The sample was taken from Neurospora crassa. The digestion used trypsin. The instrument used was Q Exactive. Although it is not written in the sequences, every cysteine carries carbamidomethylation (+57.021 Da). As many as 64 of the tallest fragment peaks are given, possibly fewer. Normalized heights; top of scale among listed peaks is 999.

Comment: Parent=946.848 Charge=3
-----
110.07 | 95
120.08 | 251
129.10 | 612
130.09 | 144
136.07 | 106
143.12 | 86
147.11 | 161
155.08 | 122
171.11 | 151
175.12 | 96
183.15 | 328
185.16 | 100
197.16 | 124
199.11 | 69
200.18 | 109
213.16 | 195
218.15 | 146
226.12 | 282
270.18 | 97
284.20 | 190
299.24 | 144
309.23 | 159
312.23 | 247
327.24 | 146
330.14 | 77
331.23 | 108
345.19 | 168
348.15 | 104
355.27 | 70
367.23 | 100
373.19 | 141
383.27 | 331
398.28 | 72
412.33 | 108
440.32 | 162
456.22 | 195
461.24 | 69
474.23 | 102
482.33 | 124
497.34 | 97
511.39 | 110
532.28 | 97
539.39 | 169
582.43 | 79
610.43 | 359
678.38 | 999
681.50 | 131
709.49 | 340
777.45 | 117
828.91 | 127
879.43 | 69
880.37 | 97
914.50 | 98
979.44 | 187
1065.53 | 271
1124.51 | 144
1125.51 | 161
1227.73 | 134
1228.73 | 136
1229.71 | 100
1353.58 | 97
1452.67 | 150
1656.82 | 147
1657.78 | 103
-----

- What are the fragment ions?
  y1: 147.11
y2: 218.15
y3: 331.23
y6: 678.38
y7: 777.45
y8: 914.50
y14: 1656.82
y14^2+: 828.91
y15^2+: 879.43
y19^2+: 1065.53
b3: 327.24
b4: 440.32
b5: 539.39
b6: 610.43
b7: 709.49
y1-H2O: 129.10
y1-NH3: 130.09
b3-H2O: 309.23
a2: 200.18
a3: 299.24
a4: 412.33
a6: 582.43
internal VA-CO: 143.12
internal PG: 155.08
internal VA: 171.11
internal VL-CO: 185.16
internal TP: 199.11
internal VL: 213.16
internal PGA: 226.12
internal VAV: 270.18
internal LVA: 284.20
internal VVL: 312.23
internal PSY-H2O: 330.14
internal PSY: 348.15
internal VAVP: 367.23
internal PGAF: 373.19
internal VLVA: 383.27
internal PSYL: 461.24
internal PGAFT: 474.23
internal PSYLA: 532.28
imm H: 110.07
imm F: 120.08
imm Y: 136.07

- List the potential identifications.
  KVVLVAVPGAFTPTCQQQHVPSYLAK
Match probability: 99%
Next best: none found

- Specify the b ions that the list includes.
  b3, b4, b5, b6 and b7.

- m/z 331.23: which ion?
  The peak at m/z 331.23 is the ion y3, which here means the last 3 residues (LAK), charge 1+.